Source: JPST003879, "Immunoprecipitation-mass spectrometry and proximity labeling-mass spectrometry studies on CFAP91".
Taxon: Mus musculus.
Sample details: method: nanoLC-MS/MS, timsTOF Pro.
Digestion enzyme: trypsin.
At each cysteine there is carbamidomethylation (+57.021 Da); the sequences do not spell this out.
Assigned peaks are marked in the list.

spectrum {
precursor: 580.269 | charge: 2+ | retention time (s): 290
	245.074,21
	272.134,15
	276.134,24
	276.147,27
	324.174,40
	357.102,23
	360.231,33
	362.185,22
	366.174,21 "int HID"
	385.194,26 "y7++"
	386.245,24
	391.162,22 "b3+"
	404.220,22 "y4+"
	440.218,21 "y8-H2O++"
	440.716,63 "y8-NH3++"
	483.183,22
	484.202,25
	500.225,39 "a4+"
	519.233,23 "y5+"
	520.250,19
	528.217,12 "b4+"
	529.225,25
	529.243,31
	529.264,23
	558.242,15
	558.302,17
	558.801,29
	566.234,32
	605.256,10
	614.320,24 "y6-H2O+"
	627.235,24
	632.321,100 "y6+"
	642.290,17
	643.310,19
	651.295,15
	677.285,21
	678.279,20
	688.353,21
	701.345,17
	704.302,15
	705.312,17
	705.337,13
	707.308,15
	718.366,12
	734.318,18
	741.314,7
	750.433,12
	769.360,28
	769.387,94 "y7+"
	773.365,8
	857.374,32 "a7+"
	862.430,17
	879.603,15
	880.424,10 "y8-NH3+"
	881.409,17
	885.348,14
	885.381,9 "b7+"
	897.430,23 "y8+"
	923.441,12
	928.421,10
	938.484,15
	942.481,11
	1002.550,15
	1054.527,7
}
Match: DFQHIDEAGK
Reliability: high, 99%
Calculated mass: 1158.5306 Da; Intensity explained: 37%; Backbone bonds with an ion: 6 of 9; From protein: ENTH domain containing 1 (Enthd1, E9Q1Z2); Residues: 105-114; Species: Mus musculus; Residues whose order the peaks leave open: D1-F2, A8-K10